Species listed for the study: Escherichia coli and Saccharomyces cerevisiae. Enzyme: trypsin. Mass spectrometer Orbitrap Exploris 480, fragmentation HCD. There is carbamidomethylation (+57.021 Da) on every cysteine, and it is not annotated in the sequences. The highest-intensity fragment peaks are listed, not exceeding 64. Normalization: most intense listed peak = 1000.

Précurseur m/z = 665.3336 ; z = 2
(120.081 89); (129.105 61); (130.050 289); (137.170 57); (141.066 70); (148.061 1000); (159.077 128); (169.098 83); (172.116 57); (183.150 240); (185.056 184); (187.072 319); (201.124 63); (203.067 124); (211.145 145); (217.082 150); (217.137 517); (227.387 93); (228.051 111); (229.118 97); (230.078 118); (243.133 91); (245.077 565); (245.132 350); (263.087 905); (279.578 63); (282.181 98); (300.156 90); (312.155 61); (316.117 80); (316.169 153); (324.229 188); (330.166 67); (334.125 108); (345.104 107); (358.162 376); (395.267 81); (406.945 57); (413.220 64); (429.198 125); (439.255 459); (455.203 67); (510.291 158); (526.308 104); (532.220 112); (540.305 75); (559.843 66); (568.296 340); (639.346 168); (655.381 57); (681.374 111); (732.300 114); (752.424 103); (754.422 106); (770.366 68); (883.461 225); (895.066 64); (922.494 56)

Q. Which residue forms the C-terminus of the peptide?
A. That is glutamate (E).

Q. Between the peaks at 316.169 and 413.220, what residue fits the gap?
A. Gap 97.051: proline (P), residue mass 97.053.

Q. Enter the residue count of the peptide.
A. Number of residues: 12.

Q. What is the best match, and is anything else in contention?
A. MIAPILDEIADE - 99%

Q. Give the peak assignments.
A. y(1) = 148.061, y(2) = 263.087, y(2)-H2O = 245.077, a(2) = 217.137, internal PILD = 439.255, internal LDE = 358.162, b(2) = 245.132, internal PILDE = 568.296, internal AD = 187.072, y(1)-H2O = 130.050, internal PI-CO = 183.150, b(8) = 883.461, internal PIL = 324.229, b(3) = 316.169, internal PI = 211.145, internal AD-CO = 159.077, y(4)-H2O = 429.198, y(3) = 334.125, b(7) = 754.422, b(5) = 526.308, internal IAP = 282.181, internal LD = 229.118, internal EI = 243.133, internal IAD = 300.156, internal AP = 169.098, internal IAPI = 395.267, y(3)-H2O = 316.117, b(4) = 413.220, internal LD-CO = 201.124